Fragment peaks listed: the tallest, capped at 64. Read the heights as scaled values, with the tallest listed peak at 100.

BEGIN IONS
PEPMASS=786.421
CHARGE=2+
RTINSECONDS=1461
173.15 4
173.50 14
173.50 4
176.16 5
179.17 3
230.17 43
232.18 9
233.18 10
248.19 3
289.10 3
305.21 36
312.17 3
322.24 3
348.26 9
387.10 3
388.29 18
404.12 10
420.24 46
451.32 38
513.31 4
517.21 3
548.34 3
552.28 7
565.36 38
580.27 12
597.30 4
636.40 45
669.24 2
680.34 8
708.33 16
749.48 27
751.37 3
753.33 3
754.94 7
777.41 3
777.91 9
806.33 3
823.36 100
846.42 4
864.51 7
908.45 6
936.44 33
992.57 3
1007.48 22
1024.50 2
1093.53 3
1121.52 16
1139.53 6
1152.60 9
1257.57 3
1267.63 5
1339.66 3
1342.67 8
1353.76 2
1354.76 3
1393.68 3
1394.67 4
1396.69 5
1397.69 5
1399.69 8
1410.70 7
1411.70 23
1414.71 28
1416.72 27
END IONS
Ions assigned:
| m/z | ion |
|---|---|
| 289.10 | internal-C[+57.0215]Q |
| 305.21 | whole tag |
| 404.12 | internal-C[+57.0215]QD |
| 420.24 | b1 |
| 451.32 | y1 |
| 517.21 | internal-C[+57.0215]QDI |
| 548.34 | y2-NH3 |
| 552.28 | a2 |
| 565.36 | y2 |
| 580.27 | b2 |
| 636.40 | y3 |
| 680.34 | a3 |
| 708.33 | b3 |
| 749.48 | y4 |
| 777.41 | prec-H2O²⁺ |
| 777.91 | prec-NH3²⁺ |
| 806.33 | b4-NH3 |
| 823.36 | b4 |
| 864.51 | y5 |
| 908.45 | a5 |
| 936.44 | b5 |
| 992.57 | y6 |
| 1007.48 | b6 |
| 1093.53 | a7 |
| 1121.52 | b7 |
| 1152.60 | y7 |
Peptide call: [+304.2071]-DC[+57.0215]QDIANK[+304.2071]
How sure: almost certain, 99%
PTMs: a TMTpro tag on the N-terminus, carbamidomethylation on C2 and a TMTpro tag on K8
Molecular formula: C53[13C]14H112N14[15N]4O22S
Share of listed intensity explained: 63%
Backbone bonds with an ion: 7 of 7
From protein: Fibrinogen gamma chain (Fgg, P02680)
Residues: 178-185
Order not fixed by the main ion series: none

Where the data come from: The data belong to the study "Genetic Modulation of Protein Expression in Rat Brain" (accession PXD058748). Sample source (organism): Rattus norvegicus. Conditions of this sample: material: whole brain. The digest was prepared with trypsin. Instrument: Orbitrap Fusion; fragmentation: HCD.